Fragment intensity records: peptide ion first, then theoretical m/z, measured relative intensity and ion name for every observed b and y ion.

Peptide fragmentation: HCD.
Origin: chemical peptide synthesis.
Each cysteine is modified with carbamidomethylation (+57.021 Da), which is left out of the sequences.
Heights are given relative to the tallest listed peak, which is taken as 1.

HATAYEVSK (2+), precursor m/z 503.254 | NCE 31
209.1033 1.00 b2
234.1448 0.93 y2
147.1128 0.60 y1
797.4039 0.51 y7
673.2940 0.41 b6
868.4411 0.39 y8
333.2133 0.19 y3
772.3624 0.17 b7
310.1510 0.10 b3
859.3945 0.10 b8
696.3563 0.08 y6
430.2009 0.07 b8(2+)
544.2514 0.07 b5
625.3192 0.06 y5

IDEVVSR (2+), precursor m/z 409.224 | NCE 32
704.3574 1.00 y6
589.3304 0.65 y5
229.1183 0.32 b2
460.2878 0.30 y4
361.2194 0.28 y3
175.1190 0.27 y1
262.1510 0.12 y2
358.1609 0.09 b3

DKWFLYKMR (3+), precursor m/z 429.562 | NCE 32
597.3177 1.00 y4
434.2544 0.85 y3
306.1594 0.78 y2
175.1190 0.76 y1
710.4018 0.59 y5
430.2085 0.34 b3
522.2784 0.31 y7(2+)
857.4702 0.30 y6
577.2769 0.29 b4
244.1292 0.14 b2
299.1625 0.14 y4(2+)
355.7045 0.08 y5(2+)
690.3610 0.07 b5
217.6308 0.05 y3(2+)
586.3259 0.05 y8(2+)

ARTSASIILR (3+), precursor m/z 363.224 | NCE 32
401.2871 1.00 y3
175.1190 0.72 y1
288.2030 0.59 y2
574.2944 0.46 b6
487.2623 0.29 b5
514.3712 0.21 y4
416.2252 0.14 b4
601.4032 0.10 y5
687.3784 0.08 b7
228.1455 0.05 b2
329.1932 0.04 b3

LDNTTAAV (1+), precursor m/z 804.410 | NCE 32
687.3308 1.00 b7
616.2937 0.76 b6
444.2089 0.41 b4
545.2566 0.34 b5
343.1612 0.22 b3
361.2082 0.17 y4
229.1183 0.13 b2

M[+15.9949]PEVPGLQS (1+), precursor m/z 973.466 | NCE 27
501.2667 1.00 y5
473.2065 0.26 b4
374.1380 0.11 b3
600.3351 0.10 y6
245.0954 0.09 b2
740.3647 0.06 b7
868.4233 0.06 b8
234.1084 0.03 y2
570.2592 0.01 b5
627.2807 0.01 b6
826.4305 0.01 y8

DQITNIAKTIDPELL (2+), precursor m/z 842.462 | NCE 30
244.0928 1.00 b2
1213.6423 0.66 b11
245.1860 0.45 y2
471.2813 0.45 y4
685.3515 0.36 b6
999.5721 0.31 y9
357.1768 0.25 b3
132.1019 0.16 y1
985.5313 0.16 b9
1439.7377 0.15 b13
458.2245 0.14 b4
928.5350 0.13 y8
1098.6154 0.12 b10
1226.6991 0.11 y11
776.9145 0.09 b14(2+)
1112.6561 0.09 y10
1327.7467 0.09 y12
720.3724 0.07 b13(2+)

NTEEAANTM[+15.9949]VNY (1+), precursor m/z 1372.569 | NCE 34
216.0979 1.00 b2
474.1831 0.44 b4
616.2573 0.43 b6
545.2202 0.33 b5
296.1241 0.21 y2
831.3479 0.21 b8
395.1925 0.10 y3